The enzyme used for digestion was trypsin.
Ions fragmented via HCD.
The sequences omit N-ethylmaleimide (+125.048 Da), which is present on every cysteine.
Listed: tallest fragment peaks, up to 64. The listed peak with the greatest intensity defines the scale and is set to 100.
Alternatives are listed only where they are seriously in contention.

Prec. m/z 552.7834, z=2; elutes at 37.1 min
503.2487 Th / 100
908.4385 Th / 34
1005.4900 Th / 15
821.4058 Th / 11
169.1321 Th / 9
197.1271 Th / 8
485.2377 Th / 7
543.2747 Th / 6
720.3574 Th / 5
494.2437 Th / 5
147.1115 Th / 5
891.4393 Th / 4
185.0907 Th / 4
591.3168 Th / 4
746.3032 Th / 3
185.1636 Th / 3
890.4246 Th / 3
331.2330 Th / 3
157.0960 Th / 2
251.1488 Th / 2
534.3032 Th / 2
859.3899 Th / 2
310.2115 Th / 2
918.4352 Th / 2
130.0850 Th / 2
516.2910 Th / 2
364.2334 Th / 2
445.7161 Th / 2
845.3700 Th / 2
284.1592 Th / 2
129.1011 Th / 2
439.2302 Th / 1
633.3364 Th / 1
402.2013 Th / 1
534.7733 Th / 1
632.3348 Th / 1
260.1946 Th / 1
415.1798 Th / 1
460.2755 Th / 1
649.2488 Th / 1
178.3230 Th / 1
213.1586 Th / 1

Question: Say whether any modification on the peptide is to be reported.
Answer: No modifications to list.

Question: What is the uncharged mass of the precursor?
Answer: That works out to 1103.552 Da: (m/z − 1.00728) × 2.

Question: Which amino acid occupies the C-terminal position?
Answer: Lysine, K.

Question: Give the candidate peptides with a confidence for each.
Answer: VPSTEMEAIK
Confidence: 0.99
Lower-ranked matches: none

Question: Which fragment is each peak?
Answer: 129.1011 -> y1-H2O+, 130.0850 -> y1-NH3+, 147.1115 -> y1+, 157.0960 -> int. PS-CO, 169.1321 -> a2+, 185.0907 -> int. PS, 197.1271 -> b2+, 260.1946 -> y2+, 284.1592 -> b3+, 331.2330 -> y3+, 402.2013 -> y7-H2O++, 415.1798 -> int. PSTE, 445.7161 -> y8-H2O++, 460.2755 -> y4+, 494.2437 -> y9-H2O++, 503.2487 -> y9++, 591.3168 -> y5+, 720.3574 -> y6+, 821.4058 -> y7+, 845.3700 -> b8+, 890.4246 -> y8-H2O+, 908.4385 -> y8+, 1005.4900 -> y9+